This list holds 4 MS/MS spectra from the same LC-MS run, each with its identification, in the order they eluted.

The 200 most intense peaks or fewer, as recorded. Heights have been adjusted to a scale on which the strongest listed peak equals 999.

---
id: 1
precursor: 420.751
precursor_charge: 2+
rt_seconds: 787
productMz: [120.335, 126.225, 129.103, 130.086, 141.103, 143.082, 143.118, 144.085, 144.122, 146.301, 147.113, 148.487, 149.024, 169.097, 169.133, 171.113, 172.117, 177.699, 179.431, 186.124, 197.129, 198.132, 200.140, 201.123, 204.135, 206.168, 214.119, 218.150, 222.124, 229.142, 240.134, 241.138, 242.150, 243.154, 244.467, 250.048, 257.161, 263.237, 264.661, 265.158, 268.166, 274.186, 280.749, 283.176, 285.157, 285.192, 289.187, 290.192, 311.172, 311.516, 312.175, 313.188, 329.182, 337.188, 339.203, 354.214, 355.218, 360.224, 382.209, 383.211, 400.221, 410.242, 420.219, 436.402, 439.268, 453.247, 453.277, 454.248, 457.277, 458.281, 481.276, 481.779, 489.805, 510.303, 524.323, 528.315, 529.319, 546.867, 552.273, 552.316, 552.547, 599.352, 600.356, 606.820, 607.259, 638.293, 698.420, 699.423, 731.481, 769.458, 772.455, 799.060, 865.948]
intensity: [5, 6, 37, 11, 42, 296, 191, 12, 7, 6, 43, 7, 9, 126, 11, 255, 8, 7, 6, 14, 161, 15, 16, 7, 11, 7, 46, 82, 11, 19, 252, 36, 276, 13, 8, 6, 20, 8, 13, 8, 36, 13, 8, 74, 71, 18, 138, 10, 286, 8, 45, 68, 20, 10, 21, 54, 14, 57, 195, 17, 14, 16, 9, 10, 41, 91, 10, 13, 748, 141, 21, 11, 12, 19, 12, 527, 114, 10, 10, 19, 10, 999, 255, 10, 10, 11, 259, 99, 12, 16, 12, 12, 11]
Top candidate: AAVAAPAAAK, 0.99
Chemical formula: C37H65N11O11 | Calculated monoisotopic mass: 839.4865 Da | Taxon: Candidatus Thiodictyon
Identified fragments:
mz,ion
147.113,y1
218.150,y2
289.187,y3
360.224,y4
457.277,y5
229.142,y5^2
528.315,y6
264.661,y6^2
599.352,y7
698.420,y8
769.458,y9
143.082,b2
242.150,b3
313.188,b4
481.276,b6
552.316,b7
129.103,y1-H2O
130.086,y1-NH3
200.140,y2-H2O
201.123,y2-NH3
285.192,a4
524.323,a7
141.103,internal AP-CO
143.118,internal AV-CO
169.097,internal AP
171.113,internal AV
214.119,internal AAA
240.134,internal AAP
311.172,internal AAPA
339.203,internal VAAP
144.085,b2 isotope
144.122,internal AV-CO isotope
172.117,internal AV isotope
241.138,internal AAP isotope
243.154,b3 isotope
290.192,y3 isotope
312.175,internal AAPA isotope
458.281,y5 isotope
529.319,y6 isotope
600.356,y7 isotope
699.423,y8 isotope

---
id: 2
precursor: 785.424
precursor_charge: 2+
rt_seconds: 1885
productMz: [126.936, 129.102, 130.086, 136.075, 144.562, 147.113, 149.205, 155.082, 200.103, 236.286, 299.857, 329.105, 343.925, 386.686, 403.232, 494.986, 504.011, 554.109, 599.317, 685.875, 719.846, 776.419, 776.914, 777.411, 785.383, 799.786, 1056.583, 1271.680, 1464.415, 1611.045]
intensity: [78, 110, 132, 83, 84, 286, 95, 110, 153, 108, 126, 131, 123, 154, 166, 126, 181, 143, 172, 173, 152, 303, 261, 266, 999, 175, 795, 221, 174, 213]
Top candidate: QAVTNPHNTLYAIK, 0.90
Chemical formula: C70H112N20O21 | Calculated monoisotopic mass: 1568.8311 Da | Taxon: Candidatus Thiodictyon
Identified fragments:
mz,ion
147.113,y1
1056.583,y9
1271.680,y11
685.875,y12^2
200.103,b2
129.102,y1-H2O
130.086,y1-NH3
776.419,precursor-H2O^2
136.075,immonium Y
776.914,precursor-H2O^2 isotope
777.411,precursor-H2O^2 2nd isotope

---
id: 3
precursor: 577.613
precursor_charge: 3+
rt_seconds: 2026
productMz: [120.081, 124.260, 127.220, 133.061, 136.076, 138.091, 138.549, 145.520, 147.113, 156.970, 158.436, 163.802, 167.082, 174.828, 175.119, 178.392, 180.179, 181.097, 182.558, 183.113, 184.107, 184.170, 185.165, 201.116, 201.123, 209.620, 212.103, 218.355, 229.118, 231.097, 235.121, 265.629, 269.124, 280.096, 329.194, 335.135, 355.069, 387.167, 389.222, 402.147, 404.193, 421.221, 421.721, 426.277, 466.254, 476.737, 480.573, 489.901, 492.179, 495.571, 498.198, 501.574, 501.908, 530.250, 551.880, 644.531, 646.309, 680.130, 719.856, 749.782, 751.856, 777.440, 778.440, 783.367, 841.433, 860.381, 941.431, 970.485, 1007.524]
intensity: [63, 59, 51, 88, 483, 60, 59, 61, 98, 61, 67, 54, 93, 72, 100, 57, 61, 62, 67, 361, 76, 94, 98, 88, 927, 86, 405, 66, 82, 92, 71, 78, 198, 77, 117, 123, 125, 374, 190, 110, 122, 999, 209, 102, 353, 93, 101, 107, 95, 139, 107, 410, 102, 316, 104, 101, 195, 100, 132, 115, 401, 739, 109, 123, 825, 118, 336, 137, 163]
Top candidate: EVPNGYTEPTLHAM(ox)R, 0.90
Chemical formula: C74H115N21O25S | Calculated monoisotopic mass: 1729.8094 Da | Taxon: Candidatus Thiodictyon
Identified fragments:
mz,ion
175.119,y1
530.250,y4
265.629,y4^2
841.433,y7
421.221,y7^2
970.485,y8
646.309,y11^2
751.856,y13^2
501.574,y13^3
229.118,b2
329.194,y3-CH4SO
466.254,y4-CH4SO
777.440,y7-CH4SO
389.222,y7-CH4SO^2
476.737,y8-H2O^2
1007.524,y9-CH4SO
719.856,y13-CH4SO^2
201.123,a2
269.124,internal PNG
335.135,internal NGY
136.076,immonium Y
421.721,y7^2 isotope
501.908,y13^3 isotope
778.440,y7-CH4SO isotope

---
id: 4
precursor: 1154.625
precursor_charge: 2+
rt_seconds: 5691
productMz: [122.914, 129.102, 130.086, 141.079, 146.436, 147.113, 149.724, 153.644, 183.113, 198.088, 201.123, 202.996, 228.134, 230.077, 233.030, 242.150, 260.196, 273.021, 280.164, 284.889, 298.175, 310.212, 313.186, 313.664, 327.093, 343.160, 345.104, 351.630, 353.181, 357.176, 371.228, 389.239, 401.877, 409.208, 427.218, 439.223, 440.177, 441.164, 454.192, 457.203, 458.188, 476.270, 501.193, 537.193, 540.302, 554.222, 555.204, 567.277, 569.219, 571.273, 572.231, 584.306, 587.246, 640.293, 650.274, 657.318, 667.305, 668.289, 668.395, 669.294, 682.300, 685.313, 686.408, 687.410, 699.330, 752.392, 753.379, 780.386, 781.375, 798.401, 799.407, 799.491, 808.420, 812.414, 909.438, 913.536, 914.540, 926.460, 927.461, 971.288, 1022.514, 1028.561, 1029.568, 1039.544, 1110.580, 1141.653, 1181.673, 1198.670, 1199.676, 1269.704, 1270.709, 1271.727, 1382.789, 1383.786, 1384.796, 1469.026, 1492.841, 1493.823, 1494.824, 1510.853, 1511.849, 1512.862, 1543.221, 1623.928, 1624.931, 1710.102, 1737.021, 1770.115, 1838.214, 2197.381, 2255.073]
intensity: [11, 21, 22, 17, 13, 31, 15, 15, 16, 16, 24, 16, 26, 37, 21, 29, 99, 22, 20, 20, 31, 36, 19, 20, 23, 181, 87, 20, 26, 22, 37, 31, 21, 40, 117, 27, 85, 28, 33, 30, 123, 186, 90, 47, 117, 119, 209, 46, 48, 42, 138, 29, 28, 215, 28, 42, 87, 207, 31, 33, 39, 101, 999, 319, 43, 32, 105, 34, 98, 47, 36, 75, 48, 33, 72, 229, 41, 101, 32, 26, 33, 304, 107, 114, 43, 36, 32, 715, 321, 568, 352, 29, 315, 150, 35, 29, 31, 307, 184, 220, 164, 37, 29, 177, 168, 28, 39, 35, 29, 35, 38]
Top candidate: AGVDNDLIQLAGIDNLPLSEIK, 0.99
Chemical formula: C101H170N26O35 | Calculated monoisotopic mass: 2307.2322 Da | Taxon: Candidatus Thiodictyon
Identified fragments:
mz,ion
147.113,y1
260.196,y2
389.239,y3
476.270,y4
686.408,y6
799.491,y7
913.536,y8
1028.561,y9
1141.653,y10
1198.670,y11
1269.704,y12
1382.789,y13
1510.853,y14
1623.928,y15
1737.021,y16
228.134,b3
343.160,b4
457.203,b5
572.231,b6
685.313,b7
798.401,b8
926.460,b9
1039.544,b10
1110.580,b11
129.102,y1-H2O
130.086,y1-NH3
371.228,y3-H2O
668.395,y6-H2O
1492.841,y14-H2O
1493.823,y14-NH3
440.177,b5-NH3
554.222,b6-H2O
555.204,b6-NH3
667.305,b7-H2O
668.289,b7-NH3
780.386,b8-H2O
781.375,b8-NH3
909.438,b9-NH3
1022.514,b10-NH3
657.318,a7
183.113,internal LS-H2O
201.123,internal LS
230.077,internal DN
242.150,internal IQ
280.164,internal PLS-H2O
298.175,internal PLS
313.186,internal QLA
345.104,internal DND
357.176,internal AGID
427.218,internal PLSE
458.188,internal DNDL
540.302,internal PLSEI
669.294,b7-NH3 isotope
687.410,y6 isotope
799.407,b8 isotope
914.540,y8 isotope
927.461,b9 isotope
1029.568,y9 isotope
1199.676,y11 isotope
1270.709,y12 isotope
1383.786,y13 isotope
1384.796,y13 2nd isotope
1494.824,y14-NH3 isotope
1511.849,y14 isotope
1512.862,y14 2nd isotope
1624.931,y15 isotope

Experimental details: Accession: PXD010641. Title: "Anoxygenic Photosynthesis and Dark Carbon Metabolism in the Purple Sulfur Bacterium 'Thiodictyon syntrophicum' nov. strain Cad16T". Sample species: Candidatus Thiodictyon syntrophicum str. Cad16. Cell pellets lysed in sodium deoxycholate, sonicated, digested with iST kit; nanoLC C18 column, Q Exactive DDA, label-free quantification with MaxQuant. Sample conditions: strain: Cad16T; genome: GCA_002813775.1; material: cells from in situ dialysis bag culture; medium: autotrophic Pfennig's medium II; setting: Lake Cadagno chemocline, in situ. Proteins were digested with trypsin. These are HCD spectra acquired on Q Exactive.